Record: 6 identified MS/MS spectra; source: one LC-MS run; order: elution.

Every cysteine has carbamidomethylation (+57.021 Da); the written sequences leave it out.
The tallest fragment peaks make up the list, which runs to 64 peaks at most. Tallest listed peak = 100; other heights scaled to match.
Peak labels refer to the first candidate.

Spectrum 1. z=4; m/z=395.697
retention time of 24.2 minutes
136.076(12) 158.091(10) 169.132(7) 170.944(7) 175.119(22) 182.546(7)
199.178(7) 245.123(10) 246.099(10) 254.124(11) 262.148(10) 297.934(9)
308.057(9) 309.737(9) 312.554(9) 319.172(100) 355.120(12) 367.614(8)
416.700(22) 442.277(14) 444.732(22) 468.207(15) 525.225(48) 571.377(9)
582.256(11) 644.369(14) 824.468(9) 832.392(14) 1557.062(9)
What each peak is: 158.091 [y1-NH3], 175.119 [y1], 245.123 [y2-NH3], 262.148 [y2], 319.172 [y3], 355.120 [b3], 468.207 [b4], 525.225 [b9++]
First choice: GCHLLTHDDVIGSR
Assignment confidence: very likely
Formula: C65H106N22O22S | Monoisotopic mass: 1578.7573 Da | Share of listed intensity explained: 50% | Bonds covered: 6 of 13 | Protein match: Prolyl 3,4-dihydroxylase TPA1 (TPA1, P40032) | Residues: 153-166

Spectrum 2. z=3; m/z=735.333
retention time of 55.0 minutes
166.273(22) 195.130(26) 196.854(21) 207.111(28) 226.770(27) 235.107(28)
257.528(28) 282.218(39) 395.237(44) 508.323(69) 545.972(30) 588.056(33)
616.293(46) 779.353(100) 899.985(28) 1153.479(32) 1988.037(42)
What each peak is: 207.111 [a2], 235.107 [b2], 616.293 [y4], 779.353 [y5], 1153.479 [y8]
First choice: YALPYQTVDDCVYYFMR
Assignment confidence: very likely
Formula: C102H142N22O29S2 | Monoisotopic mass: 2202.9754 Da | Share of listed intensity explained: 36% | Bonds covered: 4 of 16 | Protein match: Essential nuclear protein 1 (ENP1, P38333) | Residues: 380-396

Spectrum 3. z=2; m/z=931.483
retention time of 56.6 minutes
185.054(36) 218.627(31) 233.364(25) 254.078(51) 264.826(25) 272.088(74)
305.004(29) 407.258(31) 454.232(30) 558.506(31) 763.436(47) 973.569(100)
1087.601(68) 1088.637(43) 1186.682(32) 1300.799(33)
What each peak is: 185.054 [b2-H2O], 272.088 [b3-H2O], 407.258 [y3], 454.232 [int. NPIE], 763.436 [y6], 973.569 [y8], 1087.601 [y9], 1186.682 [y10]
First choice: DSSVTADVNPIENILFK
Assignment confidence: very likely
Formula: C82H132N20O29 | Monoisotopic mass: 1860.9469 Da | Share of listed intensity explained: 61% | Bonds covered: 5 of 16 | Protein match: GTPase-GDP dissociation stimulator BEM4 (BEM4, P39011) | Residues: 554-570

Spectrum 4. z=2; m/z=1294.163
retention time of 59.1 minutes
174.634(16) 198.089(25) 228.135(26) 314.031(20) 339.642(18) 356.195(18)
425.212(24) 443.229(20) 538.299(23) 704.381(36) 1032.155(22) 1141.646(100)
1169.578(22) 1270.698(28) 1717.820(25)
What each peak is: 228.135 [b2], 356.195 [b3], 425.212 [b4-H2O], 443.229 [b4], 538.299 [b5-H2O], 704.381 [y6], 1141.646 [y10], 1270.698 [y11]
First choice: NLQSILNSSSSWEPLQVSLEDIK
Assignment confidence: very likely
Formula: C113H183N29O40 | Monoisotopic mass: 2586.3177 Da | Share of listed intensity explained: 65% | Bonds covered: 6 of 22 | Protein match: Suppressor of glycerol defect protein 1 (SGD1, Q06132) | Residues: 556-578

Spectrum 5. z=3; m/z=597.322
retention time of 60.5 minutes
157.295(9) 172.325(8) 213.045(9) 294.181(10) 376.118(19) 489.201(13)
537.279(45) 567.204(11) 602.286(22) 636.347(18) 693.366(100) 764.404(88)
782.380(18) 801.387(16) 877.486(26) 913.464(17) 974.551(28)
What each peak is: 376.118 [int. DEM], 489.201 [b4], 537.279 [y4], 602.286 [b5], 636.347 [y5], 693.366 [y6], 764.404 [y7], 782.380 [b7-H2O], 877.486 [y8], 913.464 [b8]
First choice: LDEMLPTILAGVTNFR
Assignment confidence: very likely
Formula: C80H132N20O24S | Monoisotopic mass: 1788.9444 Da | Share of listed intensity explained: 80% | Bonds covered: 7 of 15 | Protein match: eIF-2-alpha kinase activator GCN1 (GCN1, P33892) | Residues: 1682-1697

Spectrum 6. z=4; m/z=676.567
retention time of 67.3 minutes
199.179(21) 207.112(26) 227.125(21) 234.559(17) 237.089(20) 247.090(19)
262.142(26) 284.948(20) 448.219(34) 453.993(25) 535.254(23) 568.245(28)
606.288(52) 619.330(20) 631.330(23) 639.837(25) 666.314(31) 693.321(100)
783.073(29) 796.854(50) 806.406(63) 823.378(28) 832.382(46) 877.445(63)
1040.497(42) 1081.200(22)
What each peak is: 262.142 [y2], 448.219 [y3], 535.254 [y4], 568.245 [b10++], 606.288 [y5], 631.330 [b6], 666.314 [b12-H2O++], 693.321 [y6], 796.854 [b15++], 806.406 [y7], 823.378 [b16-H2O++], 832.382 [b16++], 877.445 [y8], 1040.497 [y9]
First choice: GHSHIVQDCTLTADGAYALSASWDK
Assignment confidence: very likely
Formula: C116H175N33O40S | Monoisotopic mass: 2702.2395 Da | Share of listed intensity explained: 70% | Bonds covered: 11 of 24 | Protein match: Small ribosomal subunit protein RACK1 (ASC1, P38011) | Residues: 63-87

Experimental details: Species of origin: Saccharomyces cerevisiae. Peptides were produced with trypsin as the protease.